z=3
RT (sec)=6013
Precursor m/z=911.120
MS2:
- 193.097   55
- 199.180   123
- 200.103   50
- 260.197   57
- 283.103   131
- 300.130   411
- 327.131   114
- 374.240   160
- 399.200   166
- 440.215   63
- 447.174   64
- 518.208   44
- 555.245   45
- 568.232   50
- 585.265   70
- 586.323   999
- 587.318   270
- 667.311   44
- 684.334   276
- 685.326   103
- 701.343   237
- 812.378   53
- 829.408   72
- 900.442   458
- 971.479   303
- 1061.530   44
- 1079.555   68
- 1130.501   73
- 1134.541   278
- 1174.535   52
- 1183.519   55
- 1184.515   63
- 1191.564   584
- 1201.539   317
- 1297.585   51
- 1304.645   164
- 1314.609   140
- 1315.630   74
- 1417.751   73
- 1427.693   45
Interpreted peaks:
260.197	y2 +LK
374.240	y3 +N
586.323	y5 +PD
701.343	y6 +D
829.408	y7 +Q
900.442	y8 +A
971.479	y9 +A
1134.541	y10 +Y
1191.564	y11 +G
1304.645	y12 +I
1417.751	y13 +L
300.130	b3 +NGQ
399.200	b4 +V
585.265	b6 +DA
684.334	b7 +V
1130.501	b11
1201.539	b12 +A
1314.609	b13 +I
1427.693	b14 +L
812.378	y7-NH3
1174.535	y11-NH3
283.103	b3-NH3
568.232	b6-NH3
667.311	b7-NH3
1183.519	b12-H2O
1184.515	b12-NH3
1297.585	b13-NH3
200.103	int. AQ
327.131	int. PDN
440.215	int. PDNL
447.174	int. TTDE
Rank 1: NGQVDAVTTDEAILIGYAAQDPDNLK (prob. 99%)
Modifications: none; Formula: C117H187N31O44; Intensity explained: 87%; Bonds covered: 17 of 25; Precursor neutral mass: 2730.338 Da; Order not shown by the fragments: N1-Q3, D5-A6, T8-E11, P22-D23, L25-K26

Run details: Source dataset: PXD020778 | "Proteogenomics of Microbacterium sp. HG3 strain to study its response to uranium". Sample: Microbacterium sp. Sample conditions: strain: HG3. Protease used: trypsin. MS instrument: Q Exactive HF.